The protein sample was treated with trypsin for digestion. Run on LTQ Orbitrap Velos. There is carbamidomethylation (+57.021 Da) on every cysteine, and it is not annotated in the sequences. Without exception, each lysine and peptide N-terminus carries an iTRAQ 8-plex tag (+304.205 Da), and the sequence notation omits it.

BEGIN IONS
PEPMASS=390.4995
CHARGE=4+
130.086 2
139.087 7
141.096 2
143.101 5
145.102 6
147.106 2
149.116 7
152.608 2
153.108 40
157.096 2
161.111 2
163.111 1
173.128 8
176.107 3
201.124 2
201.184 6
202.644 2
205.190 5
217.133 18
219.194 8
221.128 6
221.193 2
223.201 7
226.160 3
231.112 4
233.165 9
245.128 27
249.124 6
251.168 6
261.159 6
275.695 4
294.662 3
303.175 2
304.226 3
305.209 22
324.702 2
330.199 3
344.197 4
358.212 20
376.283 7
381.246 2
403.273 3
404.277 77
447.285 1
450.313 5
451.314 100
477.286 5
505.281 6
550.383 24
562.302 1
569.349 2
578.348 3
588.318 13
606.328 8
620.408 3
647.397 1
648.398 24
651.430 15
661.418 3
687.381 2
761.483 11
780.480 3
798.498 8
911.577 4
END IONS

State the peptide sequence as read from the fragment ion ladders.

Precursor neutral mass is 1557.969 Da (m/z 390.4995, charge state 4+).

Starting from water plus a proton (19.018), the y series reads from the C-terminus:
y1 451.314: +432.296 = K(+304.21)
y2 550.383: +99.069 = V
y3 651.430: +101.047 = T
y4 798.498: +147.068 = F
y5 911.577: +113.079 = L/I
From: last y ion; to: whole peptide (MH+); difference: 647.40 = an open gap

Take a proton (1.007) as the start and read the b series from the N-terminus:
b1 404.277: +403.270 = V with the terminal +304.21
b3 648.398: +244.121 = a gap consistent with F + P, or L/I + M
b4 761.483: +113.085 = L/I

Partial sequence: V[244.121 Da]LFTVK. I and L are not distinguished.

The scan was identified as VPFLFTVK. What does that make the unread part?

244.121 = PF (calculated 244.121)
Whole peptide: calculated 1557.974 Da, measured 1557.969.

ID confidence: very strong
Marked peaks: 451.314 y1; 226.160 y1^2; 550.383 y2; 275.695 y2^2; 651.430 y3; 798.498 y4; 911.577 y5; 578.348 y7^2; 404.277 b1; 648.398 b3; 761.483 b4; 780.480 y4-H2O; 447.285 y5-H2O^2; 569.349 y7-H2O^2; 376.283 a1; 620.408 a3; 173.128 internal TV-CO; 201.124 internal TV; 217.133 internal PF-CO; 221.128 internal FT-CO; 231.112 internal FT-H2O; 233.165 internal FL-CO; 245.128 internal PF; 249.124 internal FT; 261.159 internal FL; 358.212 internal PFL; 505.281 internal PFLF; 606.328 internal PFLFT; 305.209 intact tag